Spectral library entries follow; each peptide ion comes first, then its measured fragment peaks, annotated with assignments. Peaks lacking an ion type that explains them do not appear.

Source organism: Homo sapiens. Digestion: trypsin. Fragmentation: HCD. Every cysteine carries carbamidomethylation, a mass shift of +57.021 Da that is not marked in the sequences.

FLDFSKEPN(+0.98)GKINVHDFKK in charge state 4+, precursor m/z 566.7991
Mz = 102.055 rel = 3 label = imm. E
Mz = 110.071 rel = 10 label = imm. H
Mz = 120.081 rel = 100 label = imm. F
Mz = 129.102 rel = 57 label = y1-H2O
Mz = 130.086 rel = 8 label = y1-NH3
Mz = 147.112 rel = 16 label = y1
Mz = 186.122 rel = 3 label = int(GK)
Mz = 201.123 rel = 7 label = int(LD-CO)
Mz = 213.086 rel = 4 label = int(PN(+0.98))
Mz = 216.134 rel = 10 label = int(SK)
Mz = 229.118 rel = 6 label = int(LD)
Mz = 233.164 rel = 45 label = a2
Mz = 235.107 rel = 13 label = int(FS)
Mz = 261.159 rel = 8 label = b2
Mz = 263.102 rel = 5 label = int(DF)
Mz = 276.172 rel = 3 label = int(FK)
Mz = 376.185 rel = 4 label = b3
Mz = 395.895 rel = 3 label = y10+++
Mz = 398.200 rel = 3 label = int(PN(+0.98)GK)
Mz = 422.275 rel = 7 label = y3
Mz = 466.588 rel = 4 label = y12+++
Mz = 478.229 rel = 3 label = int(DFSK)
Mz = 581.311 rel = 3 label = y15+++
Mz = 593.339 rel = 10 label = y10++
Mz = 630.336 rel = 5 label = y16+++
Mz = 650.855 rel = 4 label = y11++
Mz = 651.351 rel = 4 label = y11++ isotope
Mz = 668.676 rel = 12 label = y17+++
Mz = 674.356 rel = 5 label = y5
Mz = 690.378 rel = 5 label = y12-H2O++
Mz = 690.870 rel = 3 label = y12-NH3++
Mz = 699.378 rel = 21 label = y12++
Mz = 706.368 rel = 4 label = y18+++
Mz = 754.896 rel = 7 label = y13-H2O++
Mz = 871.460 rel = 3 label = y15++
Mz = 887.472 rel = 6 label = y7
Mz = 1000.549 rel = 3 label = y8
Confidence: 0.99